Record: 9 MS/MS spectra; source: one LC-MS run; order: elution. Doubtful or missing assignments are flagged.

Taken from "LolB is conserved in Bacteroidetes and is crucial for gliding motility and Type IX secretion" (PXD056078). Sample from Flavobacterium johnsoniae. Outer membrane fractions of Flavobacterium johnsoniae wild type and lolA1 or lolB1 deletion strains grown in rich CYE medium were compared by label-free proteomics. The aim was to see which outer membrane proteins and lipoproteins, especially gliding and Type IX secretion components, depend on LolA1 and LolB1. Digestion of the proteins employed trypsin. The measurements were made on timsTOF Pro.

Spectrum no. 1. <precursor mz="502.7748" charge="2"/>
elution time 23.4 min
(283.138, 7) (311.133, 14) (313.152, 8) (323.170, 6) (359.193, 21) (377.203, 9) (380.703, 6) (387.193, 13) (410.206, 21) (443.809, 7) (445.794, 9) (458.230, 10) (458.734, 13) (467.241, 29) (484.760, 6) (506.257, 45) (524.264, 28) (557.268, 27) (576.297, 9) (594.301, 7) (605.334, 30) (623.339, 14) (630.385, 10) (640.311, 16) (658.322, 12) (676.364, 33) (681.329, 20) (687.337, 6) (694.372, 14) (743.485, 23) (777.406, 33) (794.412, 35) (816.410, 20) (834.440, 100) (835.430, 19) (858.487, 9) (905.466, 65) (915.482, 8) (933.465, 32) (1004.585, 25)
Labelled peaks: nothing assigned
Proposed peptide: no reliable match

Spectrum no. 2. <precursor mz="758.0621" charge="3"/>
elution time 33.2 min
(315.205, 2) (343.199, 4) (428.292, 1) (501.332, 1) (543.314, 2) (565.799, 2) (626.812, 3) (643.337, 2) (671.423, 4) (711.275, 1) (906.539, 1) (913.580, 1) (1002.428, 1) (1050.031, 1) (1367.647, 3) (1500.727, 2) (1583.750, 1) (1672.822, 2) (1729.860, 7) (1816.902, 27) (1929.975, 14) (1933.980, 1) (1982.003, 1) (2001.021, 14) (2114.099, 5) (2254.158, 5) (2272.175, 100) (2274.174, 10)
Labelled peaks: 671.423 [y7], 643.337 [y12²⁺], 1672.822 [y15], 1729.860 [y16], 1816.902 [y17], 1929.975 [y18], 2001.021 [y19], 2114.099 [y20], 343.199 [b4], 543.314 [b6], 626.812 [b12²⁺], 1367.647 [b13], 565.799 [y11-H2O²⁺], 1583.750 [b15-H2O], 315.205 [a4], 2272.175 [p]
Proposed peptide: TGIAISGK(cam)SDHQDFSGIGAVVR - 35%; alternatively something else - 65%

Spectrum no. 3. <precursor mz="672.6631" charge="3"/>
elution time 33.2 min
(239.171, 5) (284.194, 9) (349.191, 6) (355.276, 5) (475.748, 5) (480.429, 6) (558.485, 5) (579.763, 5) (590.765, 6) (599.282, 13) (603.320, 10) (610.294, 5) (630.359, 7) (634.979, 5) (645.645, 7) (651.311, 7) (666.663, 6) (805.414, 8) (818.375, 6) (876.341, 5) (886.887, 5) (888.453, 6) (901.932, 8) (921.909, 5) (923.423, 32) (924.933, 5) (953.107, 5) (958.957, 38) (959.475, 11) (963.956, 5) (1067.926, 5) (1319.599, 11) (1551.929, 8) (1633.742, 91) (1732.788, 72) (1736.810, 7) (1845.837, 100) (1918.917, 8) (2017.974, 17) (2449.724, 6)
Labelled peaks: 603.320 [y5], 805.414 [y7], 1633.742 [y14], 1732.788 [y15], 1845.837 [y16], 923.423 [y16²⁺], 958.957 [y17²⁺], 284.194 [b3], 888.453 [y8-H2O], 1736.810 [b16-H2O], 666.663 [p-H2O³⁺]
Proposed peptide: VAIVTDVC(cam)HDTTTPMIDK - 90%
Cleavage: one end was not made by the enzyme; Order not shown by the fragments: T5-T11, P14-K18

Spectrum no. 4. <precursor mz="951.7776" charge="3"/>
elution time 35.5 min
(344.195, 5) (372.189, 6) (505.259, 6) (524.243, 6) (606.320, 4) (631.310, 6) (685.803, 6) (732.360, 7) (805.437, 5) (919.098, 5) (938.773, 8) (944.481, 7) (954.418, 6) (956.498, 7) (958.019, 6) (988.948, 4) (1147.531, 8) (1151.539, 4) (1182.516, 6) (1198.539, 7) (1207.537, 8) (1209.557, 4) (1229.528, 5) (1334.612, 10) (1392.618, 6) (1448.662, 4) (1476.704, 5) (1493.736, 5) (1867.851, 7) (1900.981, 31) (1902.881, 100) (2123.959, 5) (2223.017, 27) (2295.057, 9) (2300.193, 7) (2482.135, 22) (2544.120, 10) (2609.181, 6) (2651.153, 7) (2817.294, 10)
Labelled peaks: nothing assigned
Proposed peptide: unknown

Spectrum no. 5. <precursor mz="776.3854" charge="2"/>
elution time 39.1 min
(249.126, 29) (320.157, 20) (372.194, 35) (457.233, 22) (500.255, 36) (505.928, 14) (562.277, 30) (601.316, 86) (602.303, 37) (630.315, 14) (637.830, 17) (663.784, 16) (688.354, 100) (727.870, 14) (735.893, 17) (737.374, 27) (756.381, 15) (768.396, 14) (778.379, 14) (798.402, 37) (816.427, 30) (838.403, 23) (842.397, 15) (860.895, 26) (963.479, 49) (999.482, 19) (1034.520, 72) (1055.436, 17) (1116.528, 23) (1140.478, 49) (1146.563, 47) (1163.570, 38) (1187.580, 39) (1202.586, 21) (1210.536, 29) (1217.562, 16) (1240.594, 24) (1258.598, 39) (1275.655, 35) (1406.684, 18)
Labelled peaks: 601.316 [y5], 688.354 [y6], 963.479 [y8], 1034.520 [y9], 1163.570 [y10], 798.402 [y7-H2O], 630.315 [y11-NH3²⁺], 1406.684 [y12-NH3], 372.194 [b3-NH3], 500.255 [b4-H2O], 1258.598 [b11-H2O]
Proposed peptide: QFLQ(deam)AFQSPEVEK - 55%; alternatively Q(deam)FLQAFQSPEVEK - 30%; alternatively something else - 15%
The site of the modification is ambiguous.

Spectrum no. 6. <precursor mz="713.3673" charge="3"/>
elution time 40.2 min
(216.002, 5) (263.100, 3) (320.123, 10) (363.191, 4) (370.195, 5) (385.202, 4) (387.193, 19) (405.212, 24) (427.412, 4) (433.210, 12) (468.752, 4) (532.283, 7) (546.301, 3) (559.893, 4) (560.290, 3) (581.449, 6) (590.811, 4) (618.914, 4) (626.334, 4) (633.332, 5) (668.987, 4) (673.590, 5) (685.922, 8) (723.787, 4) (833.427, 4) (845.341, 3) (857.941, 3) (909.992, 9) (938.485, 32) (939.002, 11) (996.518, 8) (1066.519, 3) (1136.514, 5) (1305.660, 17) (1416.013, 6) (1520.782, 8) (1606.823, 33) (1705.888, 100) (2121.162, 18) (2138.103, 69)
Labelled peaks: 1305.660 [y12], 1606.823 [y15], 1705.888 [y16], 909.992 [y17²⁺], 938.485 [y18²⁺], 263.100 [b2], 320.123 [b3], 433.210 [b4], 532.283 [b5], 833.427 [b8], 405.212 [a4], 2138.103 [p]
Proposed peptide: FDGIVSTITSN(deam)GKEIIEEGK - 70%; alternatively something else - 30%

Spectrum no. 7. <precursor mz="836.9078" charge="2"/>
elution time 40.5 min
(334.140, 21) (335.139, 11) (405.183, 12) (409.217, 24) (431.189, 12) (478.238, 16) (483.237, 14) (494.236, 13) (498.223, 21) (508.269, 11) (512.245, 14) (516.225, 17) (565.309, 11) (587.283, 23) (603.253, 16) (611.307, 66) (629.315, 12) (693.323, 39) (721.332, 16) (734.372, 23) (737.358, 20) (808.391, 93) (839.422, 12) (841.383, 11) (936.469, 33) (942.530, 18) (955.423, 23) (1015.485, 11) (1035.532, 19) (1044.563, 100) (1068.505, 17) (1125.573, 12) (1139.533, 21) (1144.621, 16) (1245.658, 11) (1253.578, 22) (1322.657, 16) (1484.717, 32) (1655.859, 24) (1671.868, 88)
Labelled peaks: 508.269 [y4], 808.391 [y6], 936.469 [y7], 1035.532 [y8], 1484.717 [y12], 737.358 [b7], 334.140 [b3-H2O], 405.183 [b4-H2O]
Proposed peptide: STYATNVQWNVFDK - 85%; alternatively something else - 15%
Cleavage: one end was not made by the enzyme; Order not shown by the fragments: S1-T2, Y3-N6, W9-N10, V11-K14

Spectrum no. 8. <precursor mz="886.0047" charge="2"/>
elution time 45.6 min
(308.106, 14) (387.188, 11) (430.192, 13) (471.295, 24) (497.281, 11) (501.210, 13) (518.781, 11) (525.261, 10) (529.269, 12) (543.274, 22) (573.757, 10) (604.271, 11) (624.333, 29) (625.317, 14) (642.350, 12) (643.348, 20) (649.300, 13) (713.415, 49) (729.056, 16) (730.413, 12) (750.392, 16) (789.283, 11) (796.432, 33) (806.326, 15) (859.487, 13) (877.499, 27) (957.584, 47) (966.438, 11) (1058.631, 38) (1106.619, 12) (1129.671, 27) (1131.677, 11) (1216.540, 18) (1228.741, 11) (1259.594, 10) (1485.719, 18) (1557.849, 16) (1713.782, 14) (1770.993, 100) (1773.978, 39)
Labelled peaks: 471.295 [y4], 957.584 [y8], 1058.631 [y9], 1129.671 [y10], 1228.741 [y11], 642.350 [b6], 713.415 [y13-H2O²⁺], 624.333 [b6-H2O], 625.317 [b6-NH3], 796.432 [b8-H2O], 877.499 [p-NH3²⁺]
Proposed peptide: IVDNTVATPYLLNPIK - 90%
Cleavage: one end was not made by the enzyme; Order not shown by the fragments: I1-T5, P9-L12, N13-K16

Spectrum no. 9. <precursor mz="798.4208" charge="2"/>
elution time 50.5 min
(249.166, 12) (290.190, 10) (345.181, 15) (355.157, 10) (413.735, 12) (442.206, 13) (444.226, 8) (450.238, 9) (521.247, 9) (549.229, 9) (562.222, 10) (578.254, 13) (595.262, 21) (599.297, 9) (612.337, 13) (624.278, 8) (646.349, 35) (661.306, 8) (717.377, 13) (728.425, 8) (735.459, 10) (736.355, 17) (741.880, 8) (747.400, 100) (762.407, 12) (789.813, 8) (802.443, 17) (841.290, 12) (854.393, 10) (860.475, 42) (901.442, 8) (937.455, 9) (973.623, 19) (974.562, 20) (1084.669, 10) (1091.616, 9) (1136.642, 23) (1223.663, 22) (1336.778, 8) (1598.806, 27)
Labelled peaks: 646.349 [y6], 747.400 [y7], 860.475 [y8], 1136.642 [y10], 1223.663 [y11], 612.337 [y11²⁺], 736.355 [b7], 355.157 [b4-H2O]
Proposed peptide: N(deam)GSISYLITTDLAAR - 85%; alternatively something else - 15%
Order not shown by the fragments: N1-I4, Y6-L7, T10-R15